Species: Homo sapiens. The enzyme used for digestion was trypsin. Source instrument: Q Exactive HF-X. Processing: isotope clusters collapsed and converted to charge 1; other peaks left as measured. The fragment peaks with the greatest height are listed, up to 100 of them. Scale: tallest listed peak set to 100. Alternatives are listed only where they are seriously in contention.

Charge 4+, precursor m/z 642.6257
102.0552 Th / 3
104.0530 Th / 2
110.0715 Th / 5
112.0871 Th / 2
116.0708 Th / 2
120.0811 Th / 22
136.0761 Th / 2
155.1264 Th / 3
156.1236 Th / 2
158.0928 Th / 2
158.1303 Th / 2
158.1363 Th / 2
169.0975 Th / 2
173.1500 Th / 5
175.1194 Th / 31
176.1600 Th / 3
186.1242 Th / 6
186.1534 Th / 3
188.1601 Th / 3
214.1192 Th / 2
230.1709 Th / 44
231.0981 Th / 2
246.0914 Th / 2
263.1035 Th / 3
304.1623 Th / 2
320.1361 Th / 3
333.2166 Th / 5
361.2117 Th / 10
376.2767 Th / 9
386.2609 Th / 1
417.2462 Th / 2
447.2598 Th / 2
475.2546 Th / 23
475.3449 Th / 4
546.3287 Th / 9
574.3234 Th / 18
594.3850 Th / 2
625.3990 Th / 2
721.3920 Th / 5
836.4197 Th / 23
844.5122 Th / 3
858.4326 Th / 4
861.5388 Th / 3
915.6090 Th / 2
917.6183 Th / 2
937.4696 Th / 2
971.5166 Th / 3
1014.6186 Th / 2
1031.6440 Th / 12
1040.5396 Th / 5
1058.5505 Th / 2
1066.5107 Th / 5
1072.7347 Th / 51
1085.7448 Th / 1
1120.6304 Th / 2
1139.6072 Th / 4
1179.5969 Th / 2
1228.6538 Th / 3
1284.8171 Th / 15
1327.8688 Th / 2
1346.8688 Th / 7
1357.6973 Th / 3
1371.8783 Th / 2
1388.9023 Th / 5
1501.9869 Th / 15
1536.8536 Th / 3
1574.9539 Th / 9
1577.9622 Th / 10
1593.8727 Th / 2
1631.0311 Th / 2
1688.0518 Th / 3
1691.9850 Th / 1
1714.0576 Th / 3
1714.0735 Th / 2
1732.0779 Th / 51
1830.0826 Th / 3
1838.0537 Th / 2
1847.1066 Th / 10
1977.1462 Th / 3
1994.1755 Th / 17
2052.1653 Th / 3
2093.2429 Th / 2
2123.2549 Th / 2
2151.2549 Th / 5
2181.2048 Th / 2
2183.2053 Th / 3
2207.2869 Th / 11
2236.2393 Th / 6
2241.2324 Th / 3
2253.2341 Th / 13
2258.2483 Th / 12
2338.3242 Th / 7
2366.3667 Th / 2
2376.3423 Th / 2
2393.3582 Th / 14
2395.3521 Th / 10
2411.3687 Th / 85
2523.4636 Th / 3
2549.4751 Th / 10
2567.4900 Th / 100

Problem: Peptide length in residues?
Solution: 16 residues in total.

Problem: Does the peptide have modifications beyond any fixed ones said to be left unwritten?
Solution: Yep: a TMT 6/10/11-plex tag on the N-terminus, a TMT 6/10/11-plex tag on K9 and a TMT 6/10/11-plex tag on K13.

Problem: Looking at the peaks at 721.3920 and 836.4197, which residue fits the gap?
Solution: Gap of 115.0277 observed, consistent with residue mass 115.0269 for aspartate (D).

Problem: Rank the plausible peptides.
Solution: (+229.16)-MNVFDTELK(+229.16)GLSK(+229.16)IER (0.99)

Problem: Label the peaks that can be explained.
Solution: prec 2567.4900, y11 1732.0779, intact tag 230.1709, y1 175.1194, b2 475.2546, b5 836.4197, immonium F 120.0811, b3 574.3234, y13 1994.1755, y9 1501.9869, b15 2393.3582, y7 1031.6440, y15 2207.2869, b1 361.2117, y12 1847.1066, a3 546.3287, b7 1066.5107, y8 1388.9023, a1 333.2166, b4 721.3920, b13 2151.2549, y5 861.5388, immonium E 102.0552, b9 1536.8536, y11-18 1714.0576, y5-17 844.5122, y12-17 1830.0826, y13-17 1977.1462, immonium M 104.0530, b10 1593.8727, b6 937.4696, y1-17 158.0928, a2 447.2598, y10 1631.0311, immonium R-17 112.0871, y14 2093.2429, a13 2123.2549, y2 304.1623, y7-17 1014.6186, b8 1179.5969, y3 417.2462, y8-17 1371.8783, b15-17 2376.3423

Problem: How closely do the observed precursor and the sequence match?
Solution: The computed m/z is 642.6263; the error is therefore -0.9 ppm.

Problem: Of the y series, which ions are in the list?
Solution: y1, y2, y3, y5, y7, y8, y9, y10, y11, y12, y13, y14 and y15.

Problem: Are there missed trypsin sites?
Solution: 2: after K9 and K13.

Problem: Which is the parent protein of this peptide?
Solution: Sarcoplasmic/endoplasmic reticulum calcium ATPase 2 (ATP2A2, P16615), residues 452 to 467.